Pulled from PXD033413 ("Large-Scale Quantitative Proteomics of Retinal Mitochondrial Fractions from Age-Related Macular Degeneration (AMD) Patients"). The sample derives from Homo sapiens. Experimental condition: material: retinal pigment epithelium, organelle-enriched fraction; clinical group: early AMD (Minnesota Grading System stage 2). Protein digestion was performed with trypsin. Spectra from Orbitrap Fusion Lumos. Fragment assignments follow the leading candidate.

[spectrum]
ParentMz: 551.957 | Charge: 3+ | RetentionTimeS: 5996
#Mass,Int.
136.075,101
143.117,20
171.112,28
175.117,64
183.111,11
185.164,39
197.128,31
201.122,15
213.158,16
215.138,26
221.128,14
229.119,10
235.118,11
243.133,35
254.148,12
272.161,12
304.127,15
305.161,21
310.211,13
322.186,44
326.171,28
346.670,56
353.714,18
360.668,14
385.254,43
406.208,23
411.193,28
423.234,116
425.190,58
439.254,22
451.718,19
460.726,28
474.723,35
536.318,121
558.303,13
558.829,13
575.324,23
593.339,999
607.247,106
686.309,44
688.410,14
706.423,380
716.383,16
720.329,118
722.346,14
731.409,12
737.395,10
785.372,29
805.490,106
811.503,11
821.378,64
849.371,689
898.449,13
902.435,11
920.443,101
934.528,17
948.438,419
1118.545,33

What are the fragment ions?
y1 at 175.117; y2 at 322.186; y3 at 423.234; y4 at 536.318; y5 at 593.339; y6 at 706.423; y6++ at 353.714; y7 at 805.490; y8 at 934.528; b5 at 607.247; b5++ at 304.127; b6 at 720.329; b6++ at 360.668; b7 at 849.371; b7++ at 425.190; b8 at 948.438; b8++ at 474.723; b10 at 1118.545; y2-NH3 at 305.161; y3-NH3 at 406.208; y5-H2O at 575.324; y6-H2O at 688.410; a7 at 821.378; a8 at 920.443; internal-IG-CO at 143.117; internal-IG at 171.112; internal-VI-CO at 185.164; internal-LT-H2O at 197.128; internal-DL-CO at 201.122; internal-VI at 213.158; internal-LT at 215.138; internal-DL at 229.119; internal-LE at 243.133; internal-GLT-H2O at 254.148; internal-GLT at 272.161; imm. Y at 136.075

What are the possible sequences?
YGRDDLEVIGLTFR (prob. 0.99)

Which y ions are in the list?
y1, y2, y3, y4, y5, y6, y7 and y8.